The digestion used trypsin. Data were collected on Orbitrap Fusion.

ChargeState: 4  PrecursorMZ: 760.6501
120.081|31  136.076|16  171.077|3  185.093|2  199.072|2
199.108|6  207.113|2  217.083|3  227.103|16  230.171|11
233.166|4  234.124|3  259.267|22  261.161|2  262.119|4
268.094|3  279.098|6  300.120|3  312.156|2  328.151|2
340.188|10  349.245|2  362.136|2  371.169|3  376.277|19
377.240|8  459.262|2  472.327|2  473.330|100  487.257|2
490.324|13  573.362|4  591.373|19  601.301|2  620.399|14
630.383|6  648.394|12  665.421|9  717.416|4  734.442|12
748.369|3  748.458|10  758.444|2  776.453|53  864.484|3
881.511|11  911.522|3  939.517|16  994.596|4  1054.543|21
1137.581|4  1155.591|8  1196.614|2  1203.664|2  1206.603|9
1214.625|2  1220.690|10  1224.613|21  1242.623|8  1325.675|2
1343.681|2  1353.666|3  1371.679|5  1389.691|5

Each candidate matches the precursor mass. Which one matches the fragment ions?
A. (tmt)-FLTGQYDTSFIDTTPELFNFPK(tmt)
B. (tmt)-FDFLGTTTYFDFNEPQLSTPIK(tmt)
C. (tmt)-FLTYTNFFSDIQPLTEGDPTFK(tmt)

A
Matched b and y ion counts: 18 for A, 2 for B and 4 for C.

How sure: secure
Ions assigned: 376.277 y(1); 473.330 y(2); 620.399 y(3); 734.442 y(4); 881.511 y(5); 994.596 y(6); 1220.690 y(8); 1196.614 y(18)++; 377.240 b(1); 490.324 b(2); 591.373 b(3); 648.394 b(4); 776.453 b(5); 939.517 b(6); 1054.543 b(7); 1155.591 b(8); 1242.623 b(9); 1389.691 b(10); 717.416 y(4)-NH3; 864.484 y(5)-NH3; 1203.664 y(8)-NH3; 573.362 b(3)-H2O; 630.383 b(4)-H2O; 758.444 b(5)-H2O; 1137.581 b(8)-H2O; 1224.613 b(9)-H2O; 1371.679 b(10)-H2O; 349.245 a(1); 748.458 a(5); 911.522 a(6); 1214.625 a(9); 199.072 int DT-H2O; 199.108 int TP; 217.083 int DT; 227.103 int PE; 233.166 int FI-CO; 234.124 int FN-CO; 261.161 int FI; 262.119 int FN; 279.098 int YD; 328.151 int TPE; 340.188 int PEL; 487.257 int PELF; 601.301 int PELFN; 748.369 int PELFNF; 120.081 immonium F; 136.076 immonium Y; 230.171 whole tag